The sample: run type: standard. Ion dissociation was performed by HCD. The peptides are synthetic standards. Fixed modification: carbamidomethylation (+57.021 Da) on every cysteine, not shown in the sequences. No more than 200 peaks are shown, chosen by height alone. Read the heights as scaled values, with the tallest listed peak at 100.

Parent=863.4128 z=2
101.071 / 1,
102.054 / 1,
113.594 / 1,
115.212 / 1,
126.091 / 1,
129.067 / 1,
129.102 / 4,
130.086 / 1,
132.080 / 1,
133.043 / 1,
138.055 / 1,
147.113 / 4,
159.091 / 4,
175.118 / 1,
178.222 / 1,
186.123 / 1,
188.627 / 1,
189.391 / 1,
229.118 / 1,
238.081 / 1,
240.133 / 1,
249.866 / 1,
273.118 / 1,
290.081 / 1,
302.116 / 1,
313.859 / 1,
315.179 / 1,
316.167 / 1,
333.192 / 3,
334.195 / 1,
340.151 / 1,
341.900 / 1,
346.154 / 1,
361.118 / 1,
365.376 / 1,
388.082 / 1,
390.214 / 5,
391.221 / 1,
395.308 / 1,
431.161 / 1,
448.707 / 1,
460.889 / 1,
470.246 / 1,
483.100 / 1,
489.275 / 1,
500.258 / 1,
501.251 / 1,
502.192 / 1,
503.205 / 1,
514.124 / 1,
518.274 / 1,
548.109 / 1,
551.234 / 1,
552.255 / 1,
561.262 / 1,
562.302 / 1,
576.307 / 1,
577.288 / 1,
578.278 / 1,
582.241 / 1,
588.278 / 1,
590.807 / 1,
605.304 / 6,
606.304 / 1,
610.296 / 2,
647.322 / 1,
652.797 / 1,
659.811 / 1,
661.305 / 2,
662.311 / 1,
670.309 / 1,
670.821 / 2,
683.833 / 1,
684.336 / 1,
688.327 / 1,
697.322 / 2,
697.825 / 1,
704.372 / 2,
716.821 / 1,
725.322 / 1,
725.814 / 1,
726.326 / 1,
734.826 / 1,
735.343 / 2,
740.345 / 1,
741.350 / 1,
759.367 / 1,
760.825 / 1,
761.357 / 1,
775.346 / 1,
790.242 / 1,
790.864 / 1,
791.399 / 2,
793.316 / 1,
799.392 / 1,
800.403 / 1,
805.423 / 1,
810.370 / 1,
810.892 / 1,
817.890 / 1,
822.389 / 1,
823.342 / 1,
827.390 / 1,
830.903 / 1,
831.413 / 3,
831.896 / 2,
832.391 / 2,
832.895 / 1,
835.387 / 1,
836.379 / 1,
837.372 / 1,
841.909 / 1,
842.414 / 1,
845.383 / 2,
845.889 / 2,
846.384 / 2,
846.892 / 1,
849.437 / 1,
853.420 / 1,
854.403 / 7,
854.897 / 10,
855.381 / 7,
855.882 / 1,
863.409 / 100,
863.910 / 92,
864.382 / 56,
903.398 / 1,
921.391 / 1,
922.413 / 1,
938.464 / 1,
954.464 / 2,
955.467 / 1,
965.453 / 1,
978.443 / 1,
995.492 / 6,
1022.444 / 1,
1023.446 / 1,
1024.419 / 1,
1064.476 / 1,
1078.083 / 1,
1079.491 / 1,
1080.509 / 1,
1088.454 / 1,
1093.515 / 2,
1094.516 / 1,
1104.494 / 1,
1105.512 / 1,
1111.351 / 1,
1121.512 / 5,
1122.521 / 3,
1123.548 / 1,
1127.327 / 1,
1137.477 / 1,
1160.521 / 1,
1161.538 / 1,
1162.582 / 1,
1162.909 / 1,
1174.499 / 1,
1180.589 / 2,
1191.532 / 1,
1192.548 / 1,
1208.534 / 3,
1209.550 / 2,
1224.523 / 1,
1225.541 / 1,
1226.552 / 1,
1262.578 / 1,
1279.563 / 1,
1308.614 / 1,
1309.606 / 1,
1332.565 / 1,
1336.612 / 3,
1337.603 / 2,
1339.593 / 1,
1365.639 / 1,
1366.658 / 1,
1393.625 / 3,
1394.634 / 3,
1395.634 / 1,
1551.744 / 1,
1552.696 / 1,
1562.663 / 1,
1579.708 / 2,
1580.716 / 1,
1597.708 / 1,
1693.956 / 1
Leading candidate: GSQARFNCTVSQGWK
Estimated confidence: 99%
Modified residues: only the fixed ones
Formula: C73H112N24O23S
Calculated monoisotopic mass: 1724.8053 Da
Mass error: +3.3 ppm
Bonds covered: 11 of 14
Measured neutral mass: 1724.811 Da
Stretches of unproven order: G1-Q3, A4-R5
Matched peaks: 101.07: immonium Q, 129.10: y1-H2O, 130.09: y1-NH3, 133.04: immonium C(cam), 147.11: y1, 159.09: immonium W, 273.12: b3, 315.18: y2-H2O, 316.17: y2-NH3, 333.19: y2, 334.20: y2 13C, 390.21: y3, 391.22: y3 13C, 500.26: b5, 501.25: y4-NH3, 503.21: b9-NH3++, 518.27: y4, 552.26: b10-H2O++, 561.26: b10++, 588.28: y5-NH3, 605.30: y5, 606.30: y5 13C, 647.32: b6, 659.81: b12-H2O++, 697.32: b13++, 697.83: b13++ 13C, 704.37: y6, 761.36: b7, 805.42: y7, 854.40: precursor-H2O++, 854.90: precursor-NH3++, 863.41: precursor++, 863.91: precursor++ 13C, 903.40: b8-H2O, 921.39: b8, 965.45: y8, 1022.44: b9, 1023.45: b9 13C, 1079.49: y9, 1093.52: a10, 1094.52: a10 13C, 1104.49: b10-NH3, 1121.51: b10, 1122.52: b10 13C, 1191.53: b11-NH3, 1208.53: b11, 1308.61: a12, 1309.61: a12 13C, 1336.61: b12, 1365.64: y11-NH3, 1393.63: b13, 1394.63: b13 13C, 1395.63: b13 13C2, 1562.66: b14-NH3, 1579.71: b14, 1580.72: b14 13C